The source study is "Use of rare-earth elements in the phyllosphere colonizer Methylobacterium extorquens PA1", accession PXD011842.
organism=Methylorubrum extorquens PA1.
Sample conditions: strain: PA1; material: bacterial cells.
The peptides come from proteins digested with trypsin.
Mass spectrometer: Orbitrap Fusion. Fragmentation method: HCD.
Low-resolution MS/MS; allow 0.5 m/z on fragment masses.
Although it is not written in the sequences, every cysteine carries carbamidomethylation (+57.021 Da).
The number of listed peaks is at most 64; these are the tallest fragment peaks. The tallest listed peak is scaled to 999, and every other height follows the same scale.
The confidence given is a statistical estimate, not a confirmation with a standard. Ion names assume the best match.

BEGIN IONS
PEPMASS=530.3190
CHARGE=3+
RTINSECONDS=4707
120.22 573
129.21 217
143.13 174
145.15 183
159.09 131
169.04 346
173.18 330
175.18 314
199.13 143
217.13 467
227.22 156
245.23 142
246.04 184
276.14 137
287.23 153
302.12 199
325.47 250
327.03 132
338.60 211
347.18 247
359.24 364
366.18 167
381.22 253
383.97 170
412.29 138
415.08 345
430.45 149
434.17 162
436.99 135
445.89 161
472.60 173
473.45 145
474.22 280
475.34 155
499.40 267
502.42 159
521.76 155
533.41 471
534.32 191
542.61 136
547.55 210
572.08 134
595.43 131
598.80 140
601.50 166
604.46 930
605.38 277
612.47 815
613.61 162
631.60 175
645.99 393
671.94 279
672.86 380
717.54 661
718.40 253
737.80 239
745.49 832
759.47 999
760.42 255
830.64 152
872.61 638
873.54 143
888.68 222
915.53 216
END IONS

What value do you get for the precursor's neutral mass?
1587.935 Da, found by subtracting 1.00728 from the m/z and multiplying the difference by 3.

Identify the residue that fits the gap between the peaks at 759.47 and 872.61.
The step is 113.14; leucine or isoleucine (L/I) has residue mass 113.08 and matches it.

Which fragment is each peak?
347.18 is y3 +SLK; 547.55 is y5 +LS; 604.46 is y6 +G; 717.54 is y7 +I; 359.24 is y7(2+); 830.64 is y8 +L; 745.49 is y13(2+); 499.40 is b4; 612.47 is b5 +L; 759.47 is b6 +F; 872.61 is b7 +L; 436.99 is b7(2+); 595.43 is b5-NH3; 120.22 is Imm-F; 605.38 is y6 M+1; 613.61 is b5 M+1; 718.40 is y7 M+1; 760.42 is b6 M+1; 873.54 is b7 M+1

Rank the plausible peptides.
VRENLFLIGLSSLK
Assignment confidence: very high, 99%